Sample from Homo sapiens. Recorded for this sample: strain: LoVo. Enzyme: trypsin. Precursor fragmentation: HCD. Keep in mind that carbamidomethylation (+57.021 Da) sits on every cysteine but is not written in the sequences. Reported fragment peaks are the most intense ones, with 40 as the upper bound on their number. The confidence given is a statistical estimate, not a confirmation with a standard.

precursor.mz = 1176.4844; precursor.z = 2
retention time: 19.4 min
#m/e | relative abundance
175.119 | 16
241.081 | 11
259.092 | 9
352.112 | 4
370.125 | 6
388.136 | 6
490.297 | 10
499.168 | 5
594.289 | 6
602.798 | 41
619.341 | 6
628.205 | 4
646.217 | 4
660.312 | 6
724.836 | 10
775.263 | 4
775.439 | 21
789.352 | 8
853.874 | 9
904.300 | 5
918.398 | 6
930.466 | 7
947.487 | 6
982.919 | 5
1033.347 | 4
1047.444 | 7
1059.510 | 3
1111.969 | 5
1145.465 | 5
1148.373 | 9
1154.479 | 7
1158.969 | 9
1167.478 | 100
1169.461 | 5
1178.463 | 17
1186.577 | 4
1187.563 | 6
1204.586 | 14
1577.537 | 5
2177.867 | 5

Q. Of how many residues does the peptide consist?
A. Its length is 19 residues.

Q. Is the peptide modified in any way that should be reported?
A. Negative.

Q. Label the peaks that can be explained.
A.
- 175.119: y1
- 490.297: y4
- 619.341: y5
- 775.439: y6
- 947.487: y8
- 1204.586: y10
- 602.798: y10 2+
- 660.312: y11 2+
- 724.836: y12 2+
- 789.352: y13 2+
- 853.874: y14 2+
- 918.398: y15 2+
- 982.919: y16 2+
- 1047.444: y17 2+
- 1111.969: y18 2+
- 259.092: b2
- 388.136: b3
- 646.217: b5
- 775.263: b6
- 904.300: b7
- 1033.347: b8
- 1148.373: b9
- 1577.537: b13
- 2177.867: b18
- 930.466: y8-NH3
- 1059.510: y9-NH3
- 1186.577: y10-H2O
- 1187.563: y10-NH3
- 594.289: y10-NH3 2+
- 241.081: b2-H2O
- 370.125: b3-H2O
- 499.168: b4-H2O
- 628.205: b5-H2O
- 1167.478: parent-H2O 2+

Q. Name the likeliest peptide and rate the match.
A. EEEEEEEEDQEGDRETTIR, confident

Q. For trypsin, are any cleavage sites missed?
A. No cut occurred after R14, so the count is 1.

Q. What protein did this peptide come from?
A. Periodic tryptophan protein 2 homolog (PWP2, Q15269), residues 240 to 258.

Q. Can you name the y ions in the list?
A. y1, y4, y5, y6, y8, y10, y11, y12, y13, y14, y15, y16, y17 and y18.

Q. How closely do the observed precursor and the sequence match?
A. With a calculated m/z of 1176.4833, the error comes to +0.9 ppm.